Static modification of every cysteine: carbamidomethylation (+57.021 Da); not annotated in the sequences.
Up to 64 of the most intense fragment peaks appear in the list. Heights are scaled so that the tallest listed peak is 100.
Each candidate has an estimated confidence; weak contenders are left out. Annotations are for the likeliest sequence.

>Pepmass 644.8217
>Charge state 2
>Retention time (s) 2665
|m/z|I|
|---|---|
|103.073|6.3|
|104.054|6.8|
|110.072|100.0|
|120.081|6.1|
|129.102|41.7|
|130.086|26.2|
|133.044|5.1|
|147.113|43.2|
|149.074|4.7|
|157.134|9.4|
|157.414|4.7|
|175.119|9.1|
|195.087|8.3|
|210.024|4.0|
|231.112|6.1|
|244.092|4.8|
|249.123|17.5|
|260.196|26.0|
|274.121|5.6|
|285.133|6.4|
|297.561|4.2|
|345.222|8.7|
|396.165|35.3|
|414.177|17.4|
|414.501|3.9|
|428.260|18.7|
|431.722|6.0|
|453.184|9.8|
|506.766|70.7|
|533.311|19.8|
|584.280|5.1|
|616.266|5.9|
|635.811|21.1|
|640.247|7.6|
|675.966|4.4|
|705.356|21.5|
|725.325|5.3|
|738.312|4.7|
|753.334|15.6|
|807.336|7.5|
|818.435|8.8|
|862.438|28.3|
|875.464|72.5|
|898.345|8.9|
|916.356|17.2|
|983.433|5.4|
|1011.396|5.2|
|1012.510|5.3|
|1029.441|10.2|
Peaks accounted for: 147.113 [y1] | 260.196 [y2] | 533.311 [y4] | 705.356 [y6] | 818.435 [y7] | 875.464 [y8] | 1012.510 [y9] | 506.766 [y9++] | 414.177 [b3] | 584.280 [b5] | 916.356 [b8] | 1029.441 [b9] | 129.102 [y1-H2O] | 130.086 [y1-NH3] | 396.165 [b3-H2O] | 453.184 [b4-H2O] | 738.312 [b7-H2O] | 898.345 [b8-H2O] | 249.123 [a2] | 635.811 [prec-H2O++] | 195.087 [internal HG] | 274.121 [internal CI] | 285.133 [internal FH] | 110.072 [imm(H)] | 120.081 [imm(F)] | 133.044 [imm(C(cam))]
Candidates, best first:
1) EFHGLGDCIIK (prob. 99%)
Modified residues: only the fixed ones; From protein: ADP/ATP translocase 1 (SLC25A4, P12235); Protein's organism: Homo sapiens; Measured neutral mass: 1287.629 Da; Residues the ladder does not order: E1-F2, G6-D7

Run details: Sample origin: Homo sapiens. Conditions of this sample: run type: fraction series; material: kidney cortex biopsy, pooled; fraction: gel slice 03. The peptides result from digestion with trypsin. Mass spectrometer used: Q Exactive HF.